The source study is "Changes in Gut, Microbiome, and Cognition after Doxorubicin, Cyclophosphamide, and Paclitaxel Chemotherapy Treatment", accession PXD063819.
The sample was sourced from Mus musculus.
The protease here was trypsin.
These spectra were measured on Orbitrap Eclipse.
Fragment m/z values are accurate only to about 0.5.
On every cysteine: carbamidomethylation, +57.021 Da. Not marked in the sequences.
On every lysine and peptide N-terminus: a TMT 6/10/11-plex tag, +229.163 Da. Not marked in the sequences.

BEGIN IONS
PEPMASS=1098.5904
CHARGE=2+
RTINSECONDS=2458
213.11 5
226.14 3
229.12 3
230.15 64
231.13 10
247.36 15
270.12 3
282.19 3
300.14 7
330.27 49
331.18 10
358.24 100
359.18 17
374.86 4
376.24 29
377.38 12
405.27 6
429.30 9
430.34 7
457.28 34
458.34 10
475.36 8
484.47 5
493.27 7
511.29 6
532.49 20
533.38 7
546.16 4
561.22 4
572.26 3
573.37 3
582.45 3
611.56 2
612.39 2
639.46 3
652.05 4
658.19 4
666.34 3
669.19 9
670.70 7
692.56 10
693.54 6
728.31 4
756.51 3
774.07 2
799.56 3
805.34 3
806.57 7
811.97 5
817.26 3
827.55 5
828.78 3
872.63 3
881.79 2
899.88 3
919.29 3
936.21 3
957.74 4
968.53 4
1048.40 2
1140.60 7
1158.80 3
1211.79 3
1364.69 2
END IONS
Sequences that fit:
  QVPDSAGTATAYLCGVK (99%)
Calculated mass: 2195.1662 Da | Error: +0.0 ppm | Explained intensity: 51% | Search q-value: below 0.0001 | Precursor neutral mass: 2195.166 Da
Ion assignments: a(1) = 330.27, b(1) = 358.24, b(1) isotope = 359.18, y(1) = 376.24, a(2) = 429.30, b(2) = 457.28, y(2) = 475.36, y(3) = 532.49, y(3) isotope = 533.38, b(4) = 669.19, y(4) = 692.56, b(5) = 756.51, a(6) = 799.56, y(5) = 805.34, b(6) = 827.55